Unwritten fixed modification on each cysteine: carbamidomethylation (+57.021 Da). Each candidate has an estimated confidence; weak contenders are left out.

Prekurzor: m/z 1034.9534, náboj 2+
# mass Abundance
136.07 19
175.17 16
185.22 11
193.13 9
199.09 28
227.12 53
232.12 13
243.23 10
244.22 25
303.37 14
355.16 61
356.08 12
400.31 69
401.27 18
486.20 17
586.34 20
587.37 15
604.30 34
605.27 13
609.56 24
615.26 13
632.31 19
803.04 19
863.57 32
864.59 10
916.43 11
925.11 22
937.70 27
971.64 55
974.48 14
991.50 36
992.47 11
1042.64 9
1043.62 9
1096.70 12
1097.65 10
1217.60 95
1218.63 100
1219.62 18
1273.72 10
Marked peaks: 136.07 imm Y, 175.17 y1, 193.13 a2, 232.12 y2, 303.37 y3, 400.31 y4, 401.27 y4 M+1, 586.34 y6, 604.30 a6, 609.56 y12 2+, 615.26 b6-NH3, 632.31 b6, 803.04 y16-H2O 2+, 863.57 y9, 864.59 y9 M+1, 925.11 y18 2+, 974.48 y10-NH3, 991.50 y10, 992.47 y10 M+1, 1217.60 y12
Proposed peptide: GYPEQGGYPEQGGYGEPAGR
Confidence in the match: very strong, 99%
Elemental formula: C90H125N25O32; Precursor error: +0.0 ppm; Share of listed intensity explained: 50%; Backbone bonds with an ion: 10 of 19; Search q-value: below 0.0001; Observed mass: 2067.892 Da

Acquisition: The specimen is from Mycolicibacterium smegmatis. The sample: material: whole cells; medium: Middlebrook 7H9; time: mid-exponential phase (OD600 0.8); genotype: wild type. Digestion protease: trypsin. Data acquired on Orbitrap Fusion. Expect fragment mass errors of up to 0.5 m/z.